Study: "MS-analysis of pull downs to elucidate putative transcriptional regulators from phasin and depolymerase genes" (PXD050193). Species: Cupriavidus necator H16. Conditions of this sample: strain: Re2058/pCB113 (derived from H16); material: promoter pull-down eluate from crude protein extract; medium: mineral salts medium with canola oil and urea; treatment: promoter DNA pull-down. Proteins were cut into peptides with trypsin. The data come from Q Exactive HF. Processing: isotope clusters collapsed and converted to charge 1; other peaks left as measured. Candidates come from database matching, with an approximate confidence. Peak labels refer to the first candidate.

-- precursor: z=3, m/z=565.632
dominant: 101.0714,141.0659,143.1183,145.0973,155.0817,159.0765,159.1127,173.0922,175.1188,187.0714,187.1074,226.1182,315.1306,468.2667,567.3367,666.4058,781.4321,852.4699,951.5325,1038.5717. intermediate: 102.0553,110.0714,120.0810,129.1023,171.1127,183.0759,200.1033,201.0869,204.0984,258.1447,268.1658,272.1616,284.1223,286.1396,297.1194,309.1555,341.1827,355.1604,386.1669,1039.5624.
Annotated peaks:
mz,ion
175.1188,y1 +R
468.2667,y4 +GHV
567.3367,y5 +V
666.4058,y6 +V
781.4321,y7 +D
852.4699,y8 +A
951.5325,y9 +V
1038.5717,y10 +S
187.0714,b2 +DA
315.1306,b3 +Q
386.1669,b4 +A
297.1194,b3-H2O
159.0765,a2
143.1183,internal AV-CO
145.0973,internal AT-CO
155.0817,internal AT-H2O
159.1127,internal VS-CO
171.1127,internal AV
173.0922,internal AT
187.1074,internal VS
200.1033,internal AQ
258.1447,internal AVS
272.1616,internal TAV
286.1396,internal VAD
101.0714,imm Q
110.0714,imm H
Best hit: DAQATAVSVADVVGHVR
Match confidence: 99%
Other contenders: nothing close
Modified residues: none | Formula: C71H119N23O25 | Monoisotopic mass: 1693.8747 Da | Share of listed intensity explained: 81% | Cleavages seen: 11 of 16 | Source protein: Proline--tRNA ligase (proS, Q0K6Q0) | Position in protein: 552-568 | Measured neutral mass: 1693.874 Da | Stretches of unproven order: D1-A2, T5-V7, G14-V16